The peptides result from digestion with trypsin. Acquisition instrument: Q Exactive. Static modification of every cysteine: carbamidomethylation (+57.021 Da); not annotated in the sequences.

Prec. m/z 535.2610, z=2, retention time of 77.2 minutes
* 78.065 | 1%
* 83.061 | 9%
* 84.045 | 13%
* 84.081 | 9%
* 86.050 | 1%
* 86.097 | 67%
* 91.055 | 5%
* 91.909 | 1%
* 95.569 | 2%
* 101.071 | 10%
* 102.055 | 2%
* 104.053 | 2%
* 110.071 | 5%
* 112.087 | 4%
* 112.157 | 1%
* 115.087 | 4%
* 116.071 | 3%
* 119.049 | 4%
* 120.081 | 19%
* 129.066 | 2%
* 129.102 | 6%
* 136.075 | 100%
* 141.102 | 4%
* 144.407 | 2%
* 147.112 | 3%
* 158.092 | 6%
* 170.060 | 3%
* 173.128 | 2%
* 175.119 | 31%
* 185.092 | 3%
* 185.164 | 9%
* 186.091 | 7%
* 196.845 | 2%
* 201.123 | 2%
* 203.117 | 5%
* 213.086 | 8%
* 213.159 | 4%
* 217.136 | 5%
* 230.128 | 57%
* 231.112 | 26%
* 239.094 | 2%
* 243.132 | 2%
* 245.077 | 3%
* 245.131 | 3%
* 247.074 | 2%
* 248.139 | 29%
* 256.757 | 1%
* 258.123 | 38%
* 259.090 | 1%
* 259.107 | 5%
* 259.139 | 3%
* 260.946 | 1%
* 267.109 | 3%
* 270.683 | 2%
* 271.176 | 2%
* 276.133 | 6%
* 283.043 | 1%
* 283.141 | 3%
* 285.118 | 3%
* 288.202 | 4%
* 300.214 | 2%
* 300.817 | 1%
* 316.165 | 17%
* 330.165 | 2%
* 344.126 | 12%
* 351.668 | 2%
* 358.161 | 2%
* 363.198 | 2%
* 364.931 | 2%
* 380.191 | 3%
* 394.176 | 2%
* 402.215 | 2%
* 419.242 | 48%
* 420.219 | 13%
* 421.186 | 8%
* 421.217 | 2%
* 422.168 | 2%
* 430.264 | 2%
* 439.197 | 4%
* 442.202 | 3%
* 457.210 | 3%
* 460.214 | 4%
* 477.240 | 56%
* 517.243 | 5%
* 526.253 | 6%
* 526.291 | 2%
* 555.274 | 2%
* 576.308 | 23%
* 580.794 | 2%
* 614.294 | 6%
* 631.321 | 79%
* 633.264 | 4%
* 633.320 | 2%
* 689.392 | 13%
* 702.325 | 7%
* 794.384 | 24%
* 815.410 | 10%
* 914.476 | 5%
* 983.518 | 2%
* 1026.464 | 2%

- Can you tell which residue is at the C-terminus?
  Arginine (R).

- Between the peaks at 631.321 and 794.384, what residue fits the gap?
  Delta = 163.063; match: tyrosine (Y) (residue mass 163.063).

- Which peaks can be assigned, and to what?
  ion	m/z
y1 +R	175.119
y2 +I	288.202
y3 +M	419.242
y5 +PD	631.321
y5²⁺	316.165
y6 +Y	794.384
b2 +QF	276.133
b3 +Y	439.197
y1-NH3	158.092
y2-NH3	271.176
y3-NH3	402.215
y4-NH3	517.243
y5-NH3	614.294
b2-H2O	258.123
b2-NH3	259.107
b3-H2O	421.186
b3-NH3	422.168
b5-H2O	633.264
a1	101.071
a2	248.139
prec-H2O²⁺	526.253
PD-CO internal	185.092
PD internal	213.086
MI-CO internal	217.136
MI internal	245.131
DM internal	247.074
PDM internal	344.126
PDMI internal	457.210
Q-NH3 immonium	84.045
L/I immonium	86.097
M immonium	104.053
R-NH3 immonium	112.087
F immonium	120.081
Y immonium	136.075

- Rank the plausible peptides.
  QFYPDMIR (99%)

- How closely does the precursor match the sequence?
  The theoretical m/z is 535.2604, which gives an error of +1.1 ppm.

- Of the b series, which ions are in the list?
  b2 and b3.

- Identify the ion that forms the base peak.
  m/z 136.075 corresponds to Y immonium, i.e. the immonium ion of tyrosine.

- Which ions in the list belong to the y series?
  y1, y2, y3, y5 and y6.